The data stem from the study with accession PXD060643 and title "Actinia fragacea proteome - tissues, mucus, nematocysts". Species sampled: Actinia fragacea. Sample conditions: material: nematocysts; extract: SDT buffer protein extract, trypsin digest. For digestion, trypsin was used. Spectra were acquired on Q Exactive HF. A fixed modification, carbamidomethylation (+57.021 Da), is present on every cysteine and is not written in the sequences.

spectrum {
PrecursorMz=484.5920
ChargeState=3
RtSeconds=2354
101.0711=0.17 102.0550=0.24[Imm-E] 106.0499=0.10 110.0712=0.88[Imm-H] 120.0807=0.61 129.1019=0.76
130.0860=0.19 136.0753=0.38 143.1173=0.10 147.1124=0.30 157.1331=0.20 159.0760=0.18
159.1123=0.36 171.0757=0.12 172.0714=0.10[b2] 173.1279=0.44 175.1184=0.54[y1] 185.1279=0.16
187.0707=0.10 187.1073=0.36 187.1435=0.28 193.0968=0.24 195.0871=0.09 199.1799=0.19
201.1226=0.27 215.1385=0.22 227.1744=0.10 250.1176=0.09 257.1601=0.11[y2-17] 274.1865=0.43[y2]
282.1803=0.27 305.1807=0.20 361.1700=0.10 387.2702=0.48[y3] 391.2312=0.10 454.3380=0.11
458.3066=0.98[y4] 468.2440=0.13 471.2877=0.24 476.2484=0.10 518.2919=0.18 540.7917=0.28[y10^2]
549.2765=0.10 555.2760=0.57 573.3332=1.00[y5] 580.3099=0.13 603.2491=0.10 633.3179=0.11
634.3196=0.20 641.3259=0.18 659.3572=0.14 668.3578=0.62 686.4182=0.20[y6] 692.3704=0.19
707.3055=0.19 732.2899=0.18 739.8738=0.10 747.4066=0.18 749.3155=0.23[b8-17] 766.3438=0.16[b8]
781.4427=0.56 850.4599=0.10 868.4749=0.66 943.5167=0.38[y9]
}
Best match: NGSIHGAELDALVR [99%]
Modified residues: none
Formula: C61H102N20O21
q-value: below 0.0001
Precursor neutral mass: 1450.754 Da
Order taken from the database: N1-G2, S3-I4, G6-E8